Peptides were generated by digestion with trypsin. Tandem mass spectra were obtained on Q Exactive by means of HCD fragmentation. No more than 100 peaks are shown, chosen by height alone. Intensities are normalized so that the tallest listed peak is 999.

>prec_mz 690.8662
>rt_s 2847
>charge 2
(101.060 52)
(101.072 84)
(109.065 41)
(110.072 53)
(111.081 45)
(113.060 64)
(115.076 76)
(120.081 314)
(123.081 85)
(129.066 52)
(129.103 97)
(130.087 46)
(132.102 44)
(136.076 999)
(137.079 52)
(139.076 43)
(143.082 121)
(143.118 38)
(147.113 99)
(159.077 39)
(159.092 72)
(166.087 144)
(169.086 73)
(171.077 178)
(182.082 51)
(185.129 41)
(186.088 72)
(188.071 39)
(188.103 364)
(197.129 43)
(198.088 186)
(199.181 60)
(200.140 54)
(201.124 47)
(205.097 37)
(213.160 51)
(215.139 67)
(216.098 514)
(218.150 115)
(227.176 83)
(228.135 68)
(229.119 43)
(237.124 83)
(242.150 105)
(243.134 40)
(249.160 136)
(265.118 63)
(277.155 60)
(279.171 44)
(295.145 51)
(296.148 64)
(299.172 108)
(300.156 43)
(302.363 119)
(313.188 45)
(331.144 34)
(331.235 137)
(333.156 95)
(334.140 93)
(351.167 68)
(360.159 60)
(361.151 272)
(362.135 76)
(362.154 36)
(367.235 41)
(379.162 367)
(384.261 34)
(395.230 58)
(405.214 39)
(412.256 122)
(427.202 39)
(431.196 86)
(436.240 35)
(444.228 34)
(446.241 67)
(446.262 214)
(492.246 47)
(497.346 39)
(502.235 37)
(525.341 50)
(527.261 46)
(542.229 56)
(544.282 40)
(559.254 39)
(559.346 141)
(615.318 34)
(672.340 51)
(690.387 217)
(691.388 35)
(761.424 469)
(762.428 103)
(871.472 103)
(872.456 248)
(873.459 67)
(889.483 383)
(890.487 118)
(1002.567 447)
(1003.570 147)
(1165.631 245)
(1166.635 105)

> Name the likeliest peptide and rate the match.
NTYLQAMIDLAK
How sure: 99%

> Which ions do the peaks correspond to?
* 136.076 = imm(Y)
* 216.098 = b_2
* 761.424 = y_7
* 1002.567 = y_9
* 889.483 = y_8
* 379.162 = b_3
* 188.103 = a_2
* 361.151 = b_3-H2O
* 872.456 = y_8-NH3
* 1165.631 = y_10
* 446.262 = y_4
* 198.088 = b_2-H2O
* 1003.570 = y_9 M+1
* 559.346 = y_5
* 331.235 = y_3
* 249.160 = int(YL-CO)
* 890.487 = y_8 M+1
* 218.150 = y_2
* 242.150 = int(LQ)
* 1166.635 = y_10 M+1
* 762.428 = y_7 M+1
* 871.472 = y_8-H2O
* 147.113 = y_1
* 129.103 = y_1-H2O
* 431.196 = int(AMID)
* 101.072 = imm(Q)
* 237.124 = int(TY-CO)
* 362.135 = b_3-NH3
* 351.167 = a_3
* 873.459 = y_8-NH3 M+1
* 265.118 = int(TY)
* 277.155 = int(YL)
* 360.159 = int(MID)
* 200.140 = y_2-H2O
* 137.079 = imm(Y) M+1
* 492.246 = b_4
* 201.124 = y_2-NH3
* 130.087 = y_1-NH3
* 313.188 = int(LQA)
* 229.119 = int(ID)
* 300.156 = int(DLA)
* 185.129 = int(LA)
* 405.214 = int(YLQ)
* 362.154 = b_3-H2O M+1
* 436.240 = y_8-H2O++
* 331.144 = int(QAM)
* 444.228 = int(LQAM)